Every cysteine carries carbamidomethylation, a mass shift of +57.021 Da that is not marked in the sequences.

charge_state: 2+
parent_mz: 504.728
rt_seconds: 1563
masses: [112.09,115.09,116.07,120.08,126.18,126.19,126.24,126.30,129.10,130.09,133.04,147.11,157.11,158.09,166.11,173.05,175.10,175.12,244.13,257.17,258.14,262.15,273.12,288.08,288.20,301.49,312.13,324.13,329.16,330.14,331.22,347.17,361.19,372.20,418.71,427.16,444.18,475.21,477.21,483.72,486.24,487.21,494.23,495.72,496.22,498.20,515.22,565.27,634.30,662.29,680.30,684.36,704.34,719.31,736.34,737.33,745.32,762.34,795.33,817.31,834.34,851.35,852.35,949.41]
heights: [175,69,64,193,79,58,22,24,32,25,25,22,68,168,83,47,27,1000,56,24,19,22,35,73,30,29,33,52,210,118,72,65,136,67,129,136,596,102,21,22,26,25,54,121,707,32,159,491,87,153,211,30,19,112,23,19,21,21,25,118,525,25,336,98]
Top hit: RGDDAFGDR - very high, 99%
Modifications: none
Matched intensity: 79%
Bond coverage: 8 of 8
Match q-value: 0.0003
Species: Gallus gallus
Precursor neutral mass: 1007.441 Da
Fragment assignments:
112.09  imm R-NH3
120.08  imm F
157.11  y1-H2O
158.09  y1-NH3
173.05  int(GD)
175.12  y1
273.12  y2-NH3
288.08  int(GDD)
312.13  b3-NH3
329.16  b3
330.14  y3-NH3
347.17  y3
427.16  b4-NH3
444.18  b4
477.21  y4-NH3
494.23  y4
495.72  prec-H2O^2
496.22  prec-NH3^2
498.20  b5-NH3
515.22  b5
565.27  y5
634.30  a6
662.29  b6
680.30  y6
719.31  b7
795.33  y7
817.31  b8-NH3
834.34  b8
852.35  y8

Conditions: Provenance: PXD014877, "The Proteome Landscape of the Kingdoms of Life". Sample conditions: organism: Gallus gallus; fraction: high-pH fraction 7. The proteins underwent trypsin digestion. Instrument used: Q Exactive. Fragmentation used: HCD.